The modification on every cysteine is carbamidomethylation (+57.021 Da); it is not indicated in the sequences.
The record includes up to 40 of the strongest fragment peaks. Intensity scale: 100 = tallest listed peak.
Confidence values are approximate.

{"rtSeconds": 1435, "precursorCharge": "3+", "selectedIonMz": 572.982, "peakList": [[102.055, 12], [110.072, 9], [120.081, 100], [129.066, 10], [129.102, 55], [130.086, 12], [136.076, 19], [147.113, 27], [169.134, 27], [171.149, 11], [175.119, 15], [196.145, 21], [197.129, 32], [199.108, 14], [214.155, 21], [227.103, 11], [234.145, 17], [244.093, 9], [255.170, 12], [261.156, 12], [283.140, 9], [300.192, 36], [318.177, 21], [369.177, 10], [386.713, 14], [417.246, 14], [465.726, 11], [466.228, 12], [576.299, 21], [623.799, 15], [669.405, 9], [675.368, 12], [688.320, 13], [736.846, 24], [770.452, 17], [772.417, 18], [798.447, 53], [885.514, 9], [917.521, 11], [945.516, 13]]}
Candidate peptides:
#1 VVARGSVEFPVGDAVSK (0.90)
Molecular formula: C76H125N21O24 | Monoisotopic mass: 1715.9206 Da | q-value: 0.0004 | From protein: C4a anaphylatoxin (LOC100059239, A0A9L0R7H5) | Protein positions: 913-929 | Taxon: Equus caballus
Peak assignments: 102.06 is imm E, 120.08 is imm F, 129.10 is y1-H2O, 130.09 is y1-NH3, 147.11 is y1, 171.15 is a2, 234.15 is y2, 244.09 is internal GDA, 369.18 is internal PVGD, 386.71 is y8^2, 576.30 is y6, 669.41 is b7, 675.37 is y7, 770.45 is a8, 772.42 is y8, 798.45 is b8, 917.52 is a9, 945.52 is b9

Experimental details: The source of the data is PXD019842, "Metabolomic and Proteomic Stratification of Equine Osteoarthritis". Sample from Equus caballus. The sample: material: synovial fluid; extract: ProteoMiner depleted. The digestion used trypsin. Spectra were acquired on Q Exactive.